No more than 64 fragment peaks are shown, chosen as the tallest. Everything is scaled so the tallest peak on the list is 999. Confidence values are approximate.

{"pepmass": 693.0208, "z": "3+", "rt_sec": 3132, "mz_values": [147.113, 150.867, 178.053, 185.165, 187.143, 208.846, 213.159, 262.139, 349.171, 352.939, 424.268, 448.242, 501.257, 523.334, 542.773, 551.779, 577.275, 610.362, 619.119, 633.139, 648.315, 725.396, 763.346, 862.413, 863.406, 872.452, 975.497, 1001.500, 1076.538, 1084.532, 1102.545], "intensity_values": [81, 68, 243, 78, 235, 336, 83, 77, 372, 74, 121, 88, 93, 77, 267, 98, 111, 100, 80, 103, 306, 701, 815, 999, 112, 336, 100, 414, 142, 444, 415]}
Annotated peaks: y1 147.113 | int LV-CO 185.165 | int LV 213.159 | y2 262.139 | y3 349.171 | b4 424.268 | y4 448.242 | b9^2 501.257 | b5 523.334 | b10-H2O^2 542.773 | b10^2 551.779 | y5 577.275 | b6 610.362 | y6 648.315 | b7 725.396 | y7 763.346 | y8 862.413 | b8 872.452 | y9 975.497 | b9 1001.500 | y10 1076.538 | b10-H2O 1084.532 | b10 1102.545
Match: RPAVVSDFETLVDAEVSDK, probability 0.99
Mods: none; Mass error: +1.5 ppm; Organism: Amycolatopsis mediterranei

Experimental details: The sample is from Amycolatopsis mediterranei S699. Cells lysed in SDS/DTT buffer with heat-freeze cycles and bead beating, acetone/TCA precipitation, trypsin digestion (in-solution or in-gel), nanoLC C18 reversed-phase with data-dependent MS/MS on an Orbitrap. Proteins were digested with trypsin. The data come from Q Exactive.